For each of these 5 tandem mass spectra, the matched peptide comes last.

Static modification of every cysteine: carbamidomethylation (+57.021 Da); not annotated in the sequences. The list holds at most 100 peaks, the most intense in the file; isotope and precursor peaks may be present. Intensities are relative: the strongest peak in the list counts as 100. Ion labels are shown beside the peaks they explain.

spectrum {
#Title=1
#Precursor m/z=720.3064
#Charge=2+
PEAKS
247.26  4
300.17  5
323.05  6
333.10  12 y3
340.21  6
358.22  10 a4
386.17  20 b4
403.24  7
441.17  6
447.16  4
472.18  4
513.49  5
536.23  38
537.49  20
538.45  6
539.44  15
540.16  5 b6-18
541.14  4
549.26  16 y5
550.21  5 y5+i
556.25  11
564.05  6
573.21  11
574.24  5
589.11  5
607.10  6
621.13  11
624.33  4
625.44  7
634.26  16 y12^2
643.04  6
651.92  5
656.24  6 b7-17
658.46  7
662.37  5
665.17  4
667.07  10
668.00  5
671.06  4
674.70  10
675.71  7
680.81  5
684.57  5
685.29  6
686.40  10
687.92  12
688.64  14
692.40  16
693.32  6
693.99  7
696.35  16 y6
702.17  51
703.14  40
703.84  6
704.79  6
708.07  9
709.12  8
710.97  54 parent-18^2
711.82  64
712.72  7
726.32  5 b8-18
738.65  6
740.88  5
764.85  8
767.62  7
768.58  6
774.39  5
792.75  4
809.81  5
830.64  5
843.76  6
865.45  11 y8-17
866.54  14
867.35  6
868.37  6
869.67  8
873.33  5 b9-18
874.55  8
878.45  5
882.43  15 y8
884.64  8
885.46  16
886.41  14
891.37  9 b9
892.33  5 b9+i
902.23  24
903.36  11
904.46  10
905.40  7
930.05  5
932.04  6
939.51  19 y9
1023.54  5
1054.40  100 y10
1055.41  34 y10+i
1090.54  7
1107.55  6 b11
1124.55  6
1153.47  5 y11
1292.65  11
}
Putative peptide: GDNVN[+0.9840]GDAFSESAR (prob. 0.99)

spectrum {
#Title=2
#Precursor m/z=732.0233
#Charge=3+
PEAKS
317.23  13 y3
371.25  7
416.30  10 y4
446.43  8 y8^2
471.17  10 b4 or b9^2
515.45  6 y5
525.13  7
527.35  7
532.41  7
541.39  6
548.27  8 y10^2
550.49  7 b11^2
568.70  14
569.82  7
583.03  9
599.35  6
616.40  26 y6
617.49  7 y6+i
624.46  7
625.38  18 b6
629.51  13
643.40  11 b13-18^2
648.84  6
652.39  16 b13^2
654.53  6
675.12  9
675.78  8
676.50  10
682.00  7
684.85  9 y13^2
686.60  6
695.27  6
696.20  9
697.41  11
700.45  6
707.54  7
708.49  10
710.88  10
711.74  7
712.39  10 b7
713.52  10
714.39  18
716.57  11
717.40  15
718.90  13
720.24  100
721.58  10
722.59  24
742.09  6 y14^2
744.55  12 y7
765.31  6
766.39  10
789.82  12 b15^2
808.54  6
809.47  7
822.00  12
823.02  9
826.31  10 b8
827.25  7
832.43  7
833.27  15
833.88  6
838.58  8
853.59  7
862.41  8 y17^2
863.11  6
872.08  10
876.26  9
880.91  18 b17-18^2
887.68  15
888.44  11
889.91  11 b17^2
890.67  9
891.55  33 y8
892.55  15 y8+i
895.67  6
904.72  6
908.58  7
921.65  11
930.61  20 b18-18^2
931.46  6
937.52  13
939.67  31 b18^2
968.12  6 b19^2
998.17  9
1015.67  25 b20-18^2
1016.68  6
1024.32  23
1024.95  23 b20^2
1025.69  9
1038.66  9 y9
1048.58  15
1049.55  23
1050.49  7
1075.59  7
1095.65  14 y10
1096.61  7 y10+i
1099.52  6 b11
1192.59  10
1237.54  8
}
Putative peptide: HADFPGSNN[+0.9840]GTGFFQTVVGLK (prob. 0.85); else HADFPGSN[+0.9840]NGTGFFQTVVGLK (prob. 0.05)

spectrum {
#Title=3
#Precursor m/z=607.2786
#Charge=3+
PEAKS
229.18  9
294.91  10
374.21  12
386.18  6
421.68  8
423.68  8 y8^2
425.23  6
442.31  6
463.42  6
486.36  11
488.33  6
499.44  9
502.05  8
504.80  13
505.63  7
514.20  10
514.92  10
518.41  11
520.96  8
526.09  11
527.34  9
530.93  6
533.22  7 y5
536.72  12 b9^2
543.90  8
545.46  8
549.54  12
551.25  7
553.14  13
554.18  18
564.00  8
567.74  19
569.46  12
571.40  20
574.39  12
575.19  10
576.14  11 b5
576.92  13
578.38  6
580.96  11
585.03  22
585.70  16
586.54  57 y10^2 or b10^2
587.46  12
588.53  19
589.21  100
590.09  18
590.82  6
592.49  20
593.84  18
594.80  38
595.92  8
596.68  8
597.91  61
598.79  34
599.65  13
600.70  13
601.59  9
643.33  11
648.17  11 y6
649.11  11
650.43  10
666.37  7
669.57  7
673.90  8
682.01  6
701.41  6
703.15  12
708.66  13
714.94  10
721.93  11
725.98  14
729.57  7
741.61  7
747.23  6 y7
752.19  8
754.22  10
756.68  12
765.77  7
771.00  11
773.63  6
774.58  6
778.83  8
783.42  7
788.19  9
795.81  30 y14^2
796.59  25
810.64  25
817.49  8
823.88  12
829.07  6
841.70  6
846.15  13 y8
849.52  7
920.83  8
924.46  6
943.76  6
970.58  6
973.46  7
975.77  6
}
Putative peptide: DIFEAAYYVVDDGEGR via the M+1 peak (prob. 0.99)

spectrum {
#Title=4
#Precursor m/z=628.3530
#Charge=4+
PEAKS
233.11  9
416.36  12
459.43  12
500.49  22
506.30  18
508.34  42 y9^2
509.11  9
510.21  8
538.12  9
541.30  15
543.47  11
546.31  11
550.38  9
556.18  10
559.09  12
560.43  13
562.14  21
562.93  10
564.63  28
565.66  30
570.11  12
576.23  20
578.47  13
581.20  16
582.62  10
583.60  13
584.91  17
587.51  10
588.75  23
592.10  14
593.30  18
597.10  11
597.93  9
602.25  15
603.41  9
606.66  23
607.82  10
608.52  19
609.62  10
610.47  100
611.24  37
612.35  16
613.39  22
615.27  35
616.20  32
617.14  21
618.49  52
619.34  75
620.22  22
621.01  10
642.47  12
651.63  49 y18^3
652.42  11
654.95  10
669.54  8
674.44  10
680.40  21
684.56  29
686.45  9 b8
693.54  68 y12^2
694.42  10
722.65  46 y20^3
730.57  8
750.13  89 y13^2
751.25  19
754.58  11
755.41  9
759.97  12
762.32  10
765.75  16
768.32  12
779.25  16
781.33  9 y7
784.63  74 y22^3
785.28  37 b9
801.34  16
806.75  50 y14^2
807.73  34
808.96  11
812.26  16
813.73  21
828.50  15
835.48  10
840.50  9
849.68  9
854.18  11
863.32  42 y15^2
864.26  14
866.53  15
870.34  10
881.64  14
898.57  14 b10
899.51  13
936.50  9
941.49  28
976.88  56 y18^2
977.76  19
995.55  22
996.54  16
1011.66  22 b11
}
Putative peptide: ASGENVAGVILLQELPHLSHLGVR via the M+1 peak (prob. 0.99)

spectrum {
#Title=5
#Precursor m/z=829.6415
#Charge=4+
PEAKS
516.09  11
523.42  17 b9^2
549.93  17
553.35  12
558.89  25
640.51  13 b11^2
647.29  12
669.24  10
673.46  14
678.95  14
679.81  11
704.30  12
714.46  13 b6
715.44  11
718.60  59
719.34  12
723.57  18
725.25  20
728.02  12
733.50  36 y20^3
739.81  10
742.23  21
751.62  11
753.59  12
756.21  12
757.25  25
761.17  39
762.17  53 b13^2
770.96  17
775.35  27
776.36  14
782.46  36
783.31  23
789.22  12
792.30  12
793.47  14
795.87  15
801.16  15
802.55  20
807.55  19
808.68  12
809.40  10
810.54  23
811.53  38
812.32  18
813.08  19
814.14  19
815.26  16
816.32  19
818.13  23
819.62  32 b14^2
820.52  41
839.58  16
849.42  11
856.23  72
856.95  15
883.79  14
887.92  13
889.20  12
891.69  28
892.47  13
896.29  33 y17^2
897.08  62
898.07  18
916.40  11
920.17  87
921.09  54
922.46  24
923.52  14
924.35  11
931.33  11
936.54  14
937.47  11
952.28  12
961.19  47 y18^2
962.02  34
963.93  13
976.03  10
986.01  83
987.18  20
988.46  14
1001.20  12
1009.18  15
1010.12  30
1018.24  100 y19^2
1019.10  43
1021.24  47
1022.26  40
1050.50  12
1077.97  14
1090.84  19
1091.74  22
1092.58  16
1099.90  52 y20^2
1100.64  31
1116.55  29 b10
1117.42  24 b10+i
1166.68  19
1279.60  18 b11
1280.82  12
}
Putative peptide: IRDESLTDDAYNEDGVALFHVEGTGPHNNK via the M+2 peak (prob. 0.95)

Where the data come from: Sample species: Ceratopteris richardii. Sample details: run type: fraction series; material: frond extract; extract: native extract, size exclusion chromatography. Digested with trypsin. Mass spectrometer used: Orbitrap Fusion. Fragment tolerance: 0.5 m/z.